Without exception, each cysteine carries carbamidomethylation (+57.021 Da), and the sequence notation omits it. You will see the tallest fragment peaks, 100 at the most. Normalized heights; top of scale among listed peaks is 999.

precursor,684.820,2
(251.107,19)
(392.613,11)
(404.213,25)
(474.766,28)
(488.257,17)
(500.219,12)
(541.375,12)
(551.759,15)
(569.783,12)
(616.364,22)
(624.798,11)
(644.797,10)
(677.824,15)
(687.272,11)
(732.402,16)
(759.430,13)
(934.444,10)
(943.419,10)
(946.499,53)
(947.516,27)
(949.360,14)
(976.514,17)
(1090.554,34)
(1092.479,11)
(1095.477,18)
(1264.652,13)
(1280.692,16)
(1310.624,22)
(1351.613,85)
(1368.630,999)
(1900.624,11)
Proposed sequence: DYDSENKIEQK
Assignment confidence: 90%
Modified residues: none | Monoisotopic mass: 1367.6205 Da | Matched intensity: 70% | Backbone bonds with an ion: 4 of 10 | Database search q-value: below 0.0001 | Source protein: DUF4153 domain-containing protein (SAMN05444388_101454, A0A1M5GKD6) | Neutral mass: 1367.625 Da | Order not fixed by the main ion series: D1-Y2, S4-E5, N6-I8, E9-K11
Peak annotations: {"a2": 251.107, "y3": 404.213, "y8(2+)": 488.257, "y6": 759.430, "y9": 1090.554, "p": 1368.630}

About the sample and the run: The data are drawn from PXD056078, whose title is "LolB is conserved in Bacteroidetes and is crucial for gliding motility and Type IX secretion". The origin of the sample is Flavobacterium johnsoniae. The proteins underwent trypsin digestion. Which instrument? timsTOF Pro.